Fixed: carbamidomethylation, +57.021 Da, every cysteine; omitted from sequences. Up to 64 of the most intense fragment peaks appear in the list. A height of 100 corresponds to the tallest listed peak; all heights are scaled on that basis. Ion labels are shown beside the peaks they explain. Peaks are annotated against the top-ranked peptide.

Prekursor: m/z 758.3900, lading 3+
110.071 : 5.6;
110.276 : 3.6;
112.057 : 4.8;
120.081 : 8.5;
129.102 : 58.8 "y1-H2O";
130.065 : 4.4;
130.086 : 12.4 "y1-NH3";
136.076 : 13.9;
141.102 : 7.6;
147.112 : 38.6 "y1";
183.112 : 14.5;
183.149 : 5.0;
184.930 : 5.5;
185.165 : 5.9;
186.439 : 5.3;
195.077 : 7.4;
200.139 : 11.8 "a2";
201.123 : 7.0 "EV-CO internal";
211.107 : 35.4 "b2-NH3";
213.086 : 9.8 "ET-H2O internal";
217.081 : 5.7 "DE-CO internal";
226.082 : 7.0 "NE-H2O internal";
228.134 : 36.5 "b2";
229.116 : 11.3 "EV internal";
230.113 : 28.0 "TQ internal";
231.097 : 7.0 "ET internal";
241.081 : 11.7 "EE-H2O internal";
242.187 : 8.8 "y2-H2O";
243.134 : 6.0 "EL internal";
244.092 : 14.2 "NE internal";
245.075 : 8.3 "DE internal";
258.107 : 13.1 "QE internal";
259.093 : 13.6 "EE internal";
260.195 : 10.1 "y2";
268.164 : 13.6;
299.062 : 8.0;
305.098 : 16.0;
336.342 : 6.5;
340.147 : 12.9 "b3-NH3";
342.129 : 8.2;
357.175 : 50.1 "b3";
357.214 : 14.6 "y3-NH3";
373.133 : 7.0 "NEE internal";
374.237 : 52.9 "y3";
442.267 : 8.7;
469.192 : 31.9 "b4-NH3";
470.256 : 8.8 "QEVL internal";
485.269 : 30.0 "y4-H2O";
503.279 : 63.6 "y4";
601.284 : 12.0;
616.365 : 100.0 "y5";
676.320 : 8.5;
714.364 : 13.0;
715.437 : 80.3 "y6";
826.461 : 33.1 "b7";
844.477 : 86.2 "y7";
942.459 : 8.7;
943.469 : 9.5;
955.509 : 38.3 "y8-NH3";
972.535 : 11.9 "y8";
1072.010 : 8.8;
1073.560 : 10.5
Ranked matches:
1. LNEELKVDEETQEVLENLK picked at isotope +1 | highly likely, 90%
Elemental formula: C97H162N24O38 | Calculated monoisotopic mass: 2271.1482 Da | Matched intensity: 81% | Protein match: 45 kDa calcium-binding protein (SDF4, Q9BRK5) | Location: 183-201

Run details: The sample was obtained from Homo sapiens. The protein sample was treated with trypsin for digestion. Fragmentation by HCD.